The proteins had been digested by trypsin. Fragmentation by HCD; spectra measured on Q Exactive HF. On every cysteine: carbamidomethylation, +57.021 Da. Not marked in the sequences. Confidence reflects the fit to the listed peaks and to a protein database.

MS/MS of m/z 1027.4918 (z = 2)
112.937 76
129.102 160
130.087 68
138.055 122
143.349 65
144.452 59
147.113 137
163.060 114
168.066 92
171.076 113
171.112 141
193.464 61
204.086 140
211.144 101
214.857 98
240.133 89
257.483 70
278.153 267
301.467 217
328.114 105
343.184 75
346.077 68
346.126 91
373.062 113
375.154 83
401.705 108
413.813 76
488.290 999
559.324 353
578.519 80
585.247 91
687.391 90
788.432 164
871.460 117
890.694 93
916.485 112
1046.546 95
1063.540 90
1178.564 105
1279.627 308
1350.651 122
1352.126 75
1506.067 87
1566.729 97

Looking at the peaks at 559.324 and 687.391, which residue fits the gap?
The spacing of 128.067 matches glutamine (Q), whose residue mass is 128.059.

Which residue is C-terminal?
Lysine [K].

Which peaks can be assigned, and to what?
y1 +K 147.113
y2 +M 278.153
y4 +PL 488.290
y5 +A 559.324
y6 +Q 687.391
y7 +T 788.432
y8 +Q 916.485
y9 +F 1063.540
y10 +D 1178.564
y11 +T 1279.627
y12 +A 1350.651
y14 +DT 1566.729
b2 +LG 171.112
y1-H2O 129.102
y1-NH3 130.087
y9-NH3 1046.546
b3-H2O 240.133
b6-H2O 585.247
int. PL 211.144

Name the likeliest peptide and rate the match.
* LGSTEDTATDFQTQAPLMK | 99%

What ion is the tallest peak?
m/z 488.290 is identified as y4, representing the last 4 residues (PLMK), charge 1+.